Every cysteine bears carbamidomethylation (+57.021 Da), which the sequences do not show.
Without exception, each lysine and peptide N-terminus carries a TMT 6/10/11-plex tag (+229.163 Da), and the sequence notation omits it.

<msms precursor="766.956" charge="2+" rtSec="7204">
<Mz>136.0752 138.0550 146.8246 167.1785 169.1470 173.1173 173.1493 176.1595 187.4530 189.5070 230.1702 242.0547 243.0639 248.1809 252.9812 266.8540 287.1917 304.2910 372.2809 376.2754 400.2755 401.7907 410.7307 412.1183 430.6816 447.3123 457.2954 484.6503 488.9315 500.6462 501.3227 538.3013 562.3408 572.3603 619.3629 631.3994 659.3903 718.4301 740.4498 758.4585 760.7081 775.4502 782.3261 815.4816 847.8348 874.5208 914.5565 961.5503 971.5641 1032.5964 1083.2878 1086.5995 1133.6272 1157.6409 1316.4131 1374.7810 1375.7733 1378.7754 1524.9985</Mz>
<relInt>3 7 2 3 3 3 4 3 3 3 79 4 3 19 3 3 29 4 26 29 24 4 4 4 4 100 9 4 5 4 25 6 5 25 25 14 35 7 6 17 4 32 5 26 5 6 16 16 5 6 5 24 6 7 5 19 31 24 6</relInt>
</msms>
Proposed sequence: GLTASVGVGDAK (confidence 99%)
Modified residues: only the fixed ones
Monoisotopic mass: 1531.8976 Da
Matched intensity: 73%
Backbone bonds with an ion: 11 of 11
Protein: Antiviral innate immune response receptor RIG-I (RIGI, O95786)
Location: 407-418
Precursor neutral mass: 1531.897 Da
Stretches of unproven order: none
Peak labels:
* 376.2754 = y1
* 447.3123 = y2
* 562.3408 = y3
* 619.3629 = y4
* 718.4301 = y5
* 775.4502 = y6
* 874.5208 = y7
* 961.5503 = y8
* 1032.5964 = y9
* 1133.6272 = y10
* 287.1917 = b1
* 400.2755 = b2
* 501.3227 = b3
* 572.3603 = b4
* 659.3903 = b5
* 758.4585 = b6
* 815.4816 = b7
* 914.5565 = b8
* 971.5641 = b9
* 1086.5995 = b10
* 1157.6409 = b11
* 740.4498 = b6-H2O
* 372.2809 = a2
* 631.3994 = a5
* 230.1702 = cleaved tag

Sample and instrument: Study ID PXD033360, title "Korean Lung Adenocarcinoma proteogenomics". The sample analysed here came from Homo sapiens. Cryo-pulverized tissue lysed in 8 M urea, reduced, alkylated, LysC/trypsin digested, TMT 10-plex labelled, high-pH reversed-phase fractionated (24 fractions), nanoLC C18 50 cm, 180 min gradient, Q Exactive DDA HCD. Proteins were digested with trypsin. Instrument: Q Exactive, HCD.